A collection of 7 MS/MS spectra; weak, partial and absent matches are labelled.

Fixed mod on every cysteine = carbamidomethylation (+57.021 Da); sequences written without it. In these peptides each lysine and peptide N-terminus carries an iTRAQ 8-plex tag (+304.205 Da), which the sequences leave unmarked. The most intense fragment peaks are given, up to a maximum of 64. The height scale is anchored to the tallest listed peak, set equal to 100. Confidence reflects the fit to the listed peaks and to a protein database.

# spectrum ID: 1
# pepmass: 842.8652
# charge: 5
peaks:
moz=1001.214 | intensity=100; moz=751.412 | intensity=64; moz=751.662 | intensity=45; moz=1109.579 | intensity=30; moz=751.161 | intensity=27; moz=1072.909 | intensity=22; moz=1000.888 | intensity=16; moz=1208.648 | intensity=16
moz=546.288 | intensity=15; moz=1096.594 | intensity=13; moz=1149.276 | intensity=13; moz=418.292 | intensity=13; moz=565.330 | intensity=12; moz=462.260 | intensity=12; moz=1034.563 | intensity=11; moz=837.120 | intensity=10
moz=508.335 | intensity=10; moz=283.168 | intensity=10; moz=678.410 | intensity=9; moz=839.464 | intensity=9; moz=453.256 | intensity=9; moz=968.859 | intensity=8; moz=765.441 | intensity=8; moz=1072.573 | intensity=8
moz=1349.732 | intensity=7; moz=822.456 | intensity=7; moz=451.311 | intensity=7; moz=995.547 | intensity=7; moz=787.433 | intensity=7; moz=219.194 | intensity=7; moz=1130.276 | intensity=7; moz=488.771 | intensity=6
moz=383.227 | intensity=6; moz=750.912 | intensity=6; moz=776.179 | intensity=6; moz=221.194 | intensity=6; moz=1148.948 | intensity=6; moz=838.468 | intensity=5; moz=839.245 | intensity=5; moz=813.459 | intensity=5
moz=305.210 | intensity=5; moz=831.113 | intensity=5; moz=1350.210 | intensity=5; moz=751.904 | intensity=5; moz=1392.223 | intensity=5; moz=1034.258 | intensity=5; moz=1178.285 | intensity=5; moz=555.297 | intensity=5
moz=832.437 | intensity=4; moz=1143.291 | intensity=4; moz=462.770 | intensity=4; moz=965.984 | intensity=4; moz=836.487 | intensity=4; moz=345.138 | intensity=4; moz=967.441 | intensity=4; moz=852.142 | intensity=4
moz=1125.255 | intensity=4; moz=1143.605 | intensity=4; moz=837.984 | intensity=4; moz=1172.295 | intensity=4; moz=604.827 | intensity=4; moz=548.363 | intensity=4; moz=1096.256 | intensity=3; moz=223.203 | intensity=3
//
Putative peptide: LM(ox)LSGTADVPGFFDKGSWKEYLSGWGK isolated at M+1
Confidence: high
Modified residues: oxidation on M2
Species: Phaeodactylum tricornutum
Residues whose order the peaks leave open: G11-D14, K15-L22, S23-W25
Fragment annotation: 451.31 (y(1)), 508.34 (y(2)), 838.47 (y(5)), 813.46 (y(13)(3+)), 968.86 (y(17)(3+)), 1001.21 (y(18)(3+)), 1034.26 (y(19)(3+)), 1072.57 (y(20)(3+)), 1096.26 (y(21)(3+)), 1148.95 (y(23)(3+)), 418.29 (b(1)), 565.33 (b(2)), 678.41 (b(3)), 765.44 (b(4)), 822.46 (b(5)), 1109.58 (b(8)), 1208.65 (b(9)), 1096.59 (y(7)-H2O), 839.25 (p-NH3(5+)), 345.14 (int GTAD), 305.21 (tag ion), 839.46 (y(5) iso1), 1072.91 (y(20)(3+) iso1), 1149.28 (y(23)(3+) iso1)

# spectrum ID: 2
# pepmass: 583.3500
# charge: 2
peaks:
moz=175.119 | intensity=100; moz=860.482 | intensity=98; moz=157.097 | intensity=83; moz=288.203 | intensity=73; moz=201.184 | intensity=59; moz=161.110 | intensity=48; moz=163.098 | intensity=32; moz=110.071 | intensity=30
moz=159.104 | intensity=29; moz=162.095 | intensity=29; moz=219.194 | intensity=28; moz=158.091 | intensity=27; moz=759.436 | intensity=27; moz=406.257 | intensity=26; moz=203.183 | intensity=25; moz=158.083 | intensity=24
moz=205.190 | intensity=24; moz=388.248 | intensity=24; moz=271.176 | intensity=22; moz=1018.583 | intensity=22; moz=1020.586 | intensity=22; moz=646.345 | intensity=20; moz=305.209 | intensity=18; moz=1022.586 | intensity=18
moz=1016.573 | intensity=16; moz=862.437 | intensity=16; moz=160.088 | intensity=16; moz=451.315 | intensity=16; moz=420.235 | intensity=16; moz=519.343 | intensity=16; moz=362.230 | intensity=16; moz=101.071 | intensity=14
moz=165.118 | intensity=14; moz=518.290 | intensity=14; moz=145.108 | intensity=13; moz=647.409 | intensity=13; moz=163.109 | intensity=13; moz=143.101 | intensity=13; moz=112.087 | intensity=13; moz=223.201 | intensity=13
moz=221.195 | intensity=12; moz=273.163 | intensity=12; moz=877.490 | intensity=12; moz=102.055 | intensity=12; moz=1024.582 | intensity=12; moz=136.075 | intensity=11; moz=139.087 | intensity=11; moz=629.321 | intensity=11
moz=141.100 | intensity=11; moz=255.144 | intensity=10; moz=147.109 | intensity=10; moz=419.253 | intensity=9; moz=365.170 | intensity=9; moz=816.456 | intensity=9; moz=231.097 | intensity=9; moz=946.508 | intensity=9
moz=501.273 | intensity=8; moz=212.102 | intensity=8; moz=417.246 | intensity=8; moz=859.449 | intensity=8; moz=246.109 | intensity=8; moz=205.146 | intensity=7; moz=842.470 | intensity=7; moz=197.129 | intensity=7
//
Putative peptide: TLQTELR isolated at M+1
Confidence: high
Modified residues: only the fixed ones
Species: Phaeodactylum tricornutum
Residues whose order the peaks leave open: none
Fragment annotation: 175.12 (y(1)), 288.20 (y(2)), 417.25 (y(3)), 518.29 (y(4)), 646.35 (y(5)), 759.44 (y(6)), 406.26 (b(1)), 519.34 (b(2)), 647.41 (b(3)), 877.49 (b(5)), 158.09 (y(1)-NH3), 271.18 (y(2)-NH3), 501.27 (y(4)-NH3), 629.32 (y(5)-NH3), 101.07 (immonium Q), 102.06 (immonium E), 112.09 (immonium R-NH3)

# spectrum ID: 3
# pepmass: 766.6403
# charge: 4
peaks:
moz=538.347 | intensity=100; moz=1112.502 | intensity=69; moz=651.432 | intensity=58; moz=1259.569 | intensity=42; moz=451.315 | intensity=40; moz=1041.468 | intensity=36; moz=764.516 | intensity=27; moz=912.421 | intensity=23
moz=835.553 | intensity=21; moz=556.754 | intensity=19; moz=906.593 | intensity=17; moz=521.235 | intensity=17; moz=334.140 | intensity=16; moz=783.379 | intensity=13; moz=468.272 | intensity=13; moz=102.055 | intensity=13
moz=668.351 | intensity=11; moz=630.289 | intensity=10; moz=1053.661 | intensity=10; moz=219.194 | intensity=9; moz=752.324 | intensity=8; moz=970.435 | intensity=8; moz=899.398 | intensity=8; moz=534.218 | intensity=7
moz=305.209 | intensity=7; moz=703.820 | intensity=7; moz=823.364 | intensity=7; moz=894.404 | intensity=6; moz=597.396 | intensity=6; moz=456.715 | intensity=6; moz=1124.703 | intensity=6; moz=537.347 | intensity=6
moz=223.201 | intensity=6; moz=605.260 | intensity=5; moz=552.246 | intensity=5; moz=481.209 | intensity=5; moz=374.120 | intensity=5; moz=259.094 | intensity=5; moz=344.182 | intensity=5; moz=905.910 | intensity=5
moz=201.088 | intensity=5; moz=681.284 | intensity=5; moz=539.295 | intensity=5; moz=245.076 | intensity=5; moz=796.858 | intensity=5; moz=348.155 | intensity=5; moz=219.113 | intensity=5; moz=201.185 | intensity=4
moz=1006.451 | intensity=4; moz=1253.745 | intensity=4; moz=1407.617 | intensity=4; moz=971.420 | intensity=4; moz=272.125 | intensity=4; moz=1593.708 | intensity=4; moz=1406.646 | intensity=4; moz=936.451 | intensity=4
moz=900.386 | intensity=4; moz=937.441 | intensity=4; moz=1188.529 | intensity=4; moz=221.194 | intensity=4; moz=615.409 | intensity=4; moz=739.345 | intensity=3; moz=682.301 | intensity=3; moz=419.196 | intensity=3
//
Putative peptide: YAEDEQ(deam)AFFADFAEAFAALISK
Confidence: high
Modified residues: deamidation on Q6
Species: Phaeodactylum tricornutum
Residues whose order the peaks leave open: A2-E3, A10-A13
Fragment annotation: 451.32 (y(1)), 538.35 (y(2)), 651.43 (y(3)), 764.52 (y(4)), 835.55 (y(5)), 906.59 (y(6)), 1053.66 (y(7)), 1124.70 (y(8)), 1253.75 (y(9)), 468.27 (b(1)), 668.35 (b(3)), 783.38 (b(4)), 912.42 (b(5)), 1041.47 (b(6)), 1112.50 (b(7)), 1259.57 (b(8)), 1406.65 (b(9)), 894.40 (b(5)-H2O), 201.09 (int AE), 219.11 (int AF), 245.08 (int ED), 259.09 (int EQ(deam)), 272.13 (int AEA), 334.14 (int FAD), 348.16 (int Q(deam)AF), 374.12 (int EDE), 481.21 (int FFAD), 102.06 (immonium E), 305.21 (tag ion)

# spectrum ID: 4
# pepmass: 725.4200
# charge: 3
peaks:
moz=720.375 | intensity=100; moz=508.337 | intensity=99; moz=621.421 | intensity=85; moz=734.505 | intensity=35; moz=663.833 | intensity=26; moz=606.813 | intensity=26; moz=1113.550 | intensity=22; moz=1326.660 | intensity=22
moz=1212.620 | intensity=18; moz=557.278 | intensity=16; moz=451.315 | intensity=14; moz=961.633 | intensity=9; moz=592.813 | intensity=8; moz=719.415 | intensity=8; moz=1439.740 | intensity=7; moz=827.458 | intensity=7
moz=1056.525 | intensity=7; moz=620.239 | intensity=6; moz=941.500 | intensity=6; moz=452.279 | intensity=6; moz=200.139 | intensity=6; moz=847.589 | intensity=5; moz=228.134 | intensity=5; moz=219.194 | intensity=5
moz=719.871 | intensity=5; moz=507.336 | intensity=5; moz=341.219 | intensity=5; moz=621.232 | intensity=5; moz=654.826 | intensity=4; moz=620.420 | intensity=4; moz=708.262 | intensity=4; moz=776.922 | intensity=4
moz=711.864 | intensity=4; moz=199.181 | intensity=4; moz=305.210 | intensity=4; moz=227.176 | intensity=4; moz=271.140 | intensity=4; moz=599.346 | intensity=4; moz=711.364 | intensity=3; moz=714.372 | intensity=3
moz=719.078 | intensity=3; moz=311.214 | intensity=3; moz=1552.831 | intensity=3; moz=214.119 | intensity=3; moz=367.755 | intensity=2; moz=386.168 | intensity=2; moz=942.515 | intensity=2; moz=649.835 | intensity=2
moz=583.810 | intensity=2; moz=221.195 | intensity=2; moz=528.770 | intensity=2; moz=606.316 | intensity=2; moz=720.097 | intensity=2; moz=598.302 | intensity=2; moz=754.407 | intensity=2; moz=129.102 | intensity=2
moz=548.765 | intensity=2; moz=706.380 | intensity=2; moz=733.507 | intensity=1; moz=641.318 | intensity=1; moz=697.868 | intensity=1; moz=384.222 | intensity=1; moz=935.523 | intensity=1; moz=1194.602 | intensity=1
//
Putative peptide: FFDLNDGVNLLIGK isolated at M+1
Confidence: high
Modified residues: only the fixed ones
Species: Phaeodactylum tricornutum
Residues whose order the peaks leave open: none
Fragment annotation: 451.32 (y(1)), 508.34 (y(2)), 621.42 (y(3)), 311.21 (y(3)(2+)), 734.51 (y(4)), 367.76 (y(4)(2+)), 847.59 (y(5)), 961.63 (y(6)), 452.28 (b(1)), 599.35 (b(2)), 714.37 (b(3)), 827.46 (b(4)), 941.50 (b(5)), 1056.53 (b(6)), 1113.55 (b(7)), 1212.62 (b(8)), 1326.66 (b(9)), 1439.74 (b(10)), 1552.83 (b(11)), 1194.60 (b(8)-H2O), 719.08 (p-H2O(3+)), 719.42 (p-NH3(3+)), 199.18 (int LL-CO), 200.14 (int LN-CO), 214.12 (int VN), 227.18 (int LL), 228.13 (int LN), 271.14 (int GVN), 341.22 (int NLL), 384.22 (int GVNL), 386.17 (int NDGV), 305.21 (tag ion)

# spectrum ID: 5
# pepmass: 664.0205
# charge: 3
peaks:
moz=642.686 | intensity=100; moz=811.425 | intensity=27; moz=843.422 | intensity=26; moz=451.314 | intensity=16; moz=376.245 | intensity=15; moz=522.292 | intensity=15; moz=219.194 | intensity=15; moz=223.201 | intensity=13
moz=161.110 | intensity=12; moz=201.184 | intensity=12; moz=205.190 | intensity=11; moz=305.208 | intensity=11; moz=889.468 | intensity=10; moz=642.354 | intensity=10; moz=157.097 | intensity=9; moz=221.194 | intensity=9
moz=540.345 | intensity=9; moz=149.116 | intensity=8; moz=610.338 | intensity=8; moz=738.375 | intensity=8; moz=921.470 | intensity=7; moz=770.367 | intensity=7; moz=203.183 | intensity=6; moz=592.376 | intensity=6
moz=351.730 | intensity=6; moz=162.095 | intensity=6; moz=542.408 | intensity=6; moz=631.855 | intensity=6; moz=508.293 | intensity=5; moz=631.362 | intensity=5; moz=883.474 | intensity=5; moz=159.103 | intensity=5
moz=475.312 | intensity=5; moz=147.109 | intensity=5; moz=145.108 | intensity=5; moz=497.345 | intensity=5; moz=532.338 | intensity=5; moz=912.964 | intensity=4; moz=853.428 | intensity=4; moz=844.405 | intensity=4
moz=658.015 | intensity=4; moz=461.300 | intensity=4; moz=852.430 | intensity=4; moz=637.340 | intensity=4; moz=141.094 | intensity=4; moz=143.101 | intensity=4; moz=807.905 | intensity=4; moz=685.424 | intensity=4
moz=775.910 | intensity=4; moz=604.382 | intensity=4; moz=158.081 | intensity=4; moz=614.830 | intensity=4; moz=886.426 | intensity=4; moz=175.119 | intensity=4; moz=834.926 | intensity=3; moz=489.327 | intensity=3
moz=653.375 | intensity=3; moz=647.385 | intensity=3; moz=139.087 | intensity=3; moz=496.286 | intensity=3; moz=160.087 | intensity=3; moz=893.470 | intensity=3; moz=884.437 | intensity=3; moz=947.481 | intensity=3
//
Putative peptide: ALGRPQ(deam)DM(ox)FSDK
Confidence: low
Fragment annotation: 451.31 (y(1)), 653.38 (y(3)), 947.48 (y(5)), 807.91 (y(11)(2+)), 376.25 (b(1)), 489.33 (b(2)), 351.73 (b(4)(2+)), 522.29 (b(7)(2+)), 770.37 (b(11)(2+)), 883.47 (y(5)-CH4SO), 775.91 (y(11)-CH4SO(2+)), 685.42 (b(4)-NH3), 642.69 (p-CH4SO(3+)), 658.02 (p-H2O(3+))

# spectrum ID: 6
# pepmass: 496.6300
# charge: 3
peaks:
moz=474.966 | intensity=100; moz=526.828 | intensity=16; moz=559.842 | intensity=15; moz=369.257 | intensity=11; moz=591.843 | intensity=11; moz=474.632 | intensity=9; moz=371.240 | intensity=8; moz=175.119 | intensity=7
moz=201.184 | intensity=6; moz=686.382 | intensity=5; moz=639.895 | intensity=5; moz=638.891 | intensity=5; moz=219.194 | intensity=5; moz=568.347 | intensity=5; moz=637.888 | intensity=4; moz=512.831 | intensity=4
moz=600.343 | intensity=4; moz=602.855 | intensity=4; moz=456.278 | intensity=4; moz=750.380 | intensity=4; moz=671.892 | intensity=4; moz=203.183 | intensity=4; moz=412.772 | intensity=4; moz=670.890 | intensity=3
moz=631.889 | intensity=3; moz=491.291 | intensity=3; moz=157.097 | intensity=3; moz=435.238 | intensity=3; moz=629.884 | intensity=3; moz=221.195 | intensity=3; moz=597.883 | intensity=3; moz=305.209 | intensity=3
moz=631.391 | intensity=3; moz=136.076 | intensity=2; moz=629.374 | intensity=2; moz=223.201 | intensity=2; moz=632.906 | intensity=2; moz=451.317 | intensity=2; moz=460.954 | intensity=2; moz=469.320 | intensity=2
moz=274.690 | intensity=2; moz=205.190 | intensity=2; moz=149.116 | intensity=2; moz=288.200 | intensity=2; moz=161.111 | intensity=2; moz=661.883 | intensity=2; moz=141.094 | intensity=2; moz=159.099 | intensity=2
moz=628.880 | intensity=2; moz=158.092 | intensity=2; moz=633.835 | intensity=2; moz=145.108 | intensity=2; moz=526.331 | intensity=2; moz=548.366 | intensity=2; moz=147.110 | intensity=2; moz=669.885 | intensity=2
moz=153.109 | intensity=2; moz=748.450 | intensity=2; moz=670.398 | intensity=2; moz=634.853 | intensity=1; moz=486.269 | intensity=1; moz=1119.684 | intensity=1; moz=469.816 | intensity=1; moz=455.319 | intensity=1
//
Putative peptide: KSLDM(ox)IR isolated at M+1
Confidence: high
Modified residues: oxidation on M5
Species: Phaeodactylum tricornutum
Residues whose order the peaks leave open: none
Fragment annotation: 175.12 (y(1)), 288.20 (y(2)), 435.24 (y(3)), 750.38 (y(6)), 369.26 (b(1)(2+)), 412.77 (b(2)(2+)), 469.32 (b(3)(2+)), 526.83 (b(4)(2+)), 600.34 (b(5)(2+)), 158.09 (y(1)-NH3), 371.24 (y(3)-CH4SO), 686.38 (y(6)-CH4SO), 591.84 (b(5)-NH3(2+)), 474.97 (p-CH4SO(3+)), 305.21 (tag ion)

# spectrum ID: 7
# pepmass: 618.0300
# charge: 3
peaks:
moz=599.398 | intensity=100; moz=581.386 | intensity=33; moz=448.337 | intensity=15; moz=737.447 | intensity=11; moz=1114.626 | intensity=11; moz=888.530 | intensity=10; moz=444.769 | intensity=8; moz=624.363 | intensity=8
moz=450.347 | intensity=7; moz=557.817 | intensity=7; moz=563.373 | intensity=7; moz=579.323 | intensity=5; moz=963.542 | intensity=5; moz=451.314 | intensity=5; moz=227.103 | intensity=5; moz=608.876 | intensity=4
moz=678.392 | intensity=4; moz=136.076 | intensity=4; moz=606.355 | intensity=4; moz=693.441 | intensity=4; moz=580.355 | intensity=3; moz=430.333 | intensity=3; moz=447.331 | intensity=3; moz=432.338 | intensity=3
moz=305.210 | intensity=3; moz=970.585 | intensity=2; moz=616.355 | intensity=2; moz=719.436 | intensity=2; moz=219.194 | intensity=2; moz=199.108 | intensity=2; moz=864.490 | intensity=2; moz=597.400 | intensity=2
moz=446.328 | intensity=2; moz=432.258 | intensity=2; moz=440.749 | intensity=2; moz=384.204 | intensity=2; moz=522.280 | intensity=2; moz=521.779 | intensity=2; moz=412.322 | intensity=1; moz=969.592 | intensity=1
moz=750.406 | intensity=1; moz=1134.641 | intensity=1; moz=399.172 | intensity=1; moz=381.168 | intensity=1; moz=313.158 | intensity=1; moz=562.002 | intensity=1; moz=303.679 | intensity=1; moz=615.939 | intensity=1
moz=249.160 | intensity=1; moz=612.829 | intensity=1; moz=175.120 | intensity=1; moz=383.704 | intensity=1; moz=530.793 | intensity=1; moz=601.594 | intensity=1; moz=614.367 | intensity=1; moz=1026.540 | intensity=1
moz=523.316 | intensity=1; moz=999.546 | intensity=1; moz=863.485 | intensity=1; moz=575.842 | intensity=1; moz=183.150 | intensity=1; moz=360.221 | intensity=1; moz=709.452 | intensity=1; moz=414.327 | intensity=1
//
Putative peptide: AFTIPEPLVFGSLR isolated at M+1
Confidence: high
Modified residues: only the fixed ones
Species: Phaeodactylum tricornutum
Residues whose order the peaks leave open: A1-F2, P5-E6, P7-L8, G11-L13
Fragment annotation: 175.12 (y(1)), 432.26 (y(4)), 579.32 (y(5)), 678.39 (y(6)), 888.53 (y(8)), 444.77 (y(8)(2+)), 1114.63 (y(10)), 557.82 (y(10)(2+)), 614.37 (y(11)(2+)), 523.32 (b(2)), 624.36 (b(3)), 737.45 (b(4)), 963.54 (b(6)), 999.55 (y(9)-H2O), 606.36 (b(3)-H2O), 719.44 (b(4)-H2O), 709.45 (a(4)), 305.21 (tag ion)

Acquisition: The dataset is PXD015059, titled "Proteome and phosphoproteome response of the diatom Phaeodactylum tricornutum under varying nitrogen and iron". Origin (species): Phaeodactylum tricornutum. The proteins had been digested by trypsin. Acquisition instrument: LTQ Orbitrap Velos.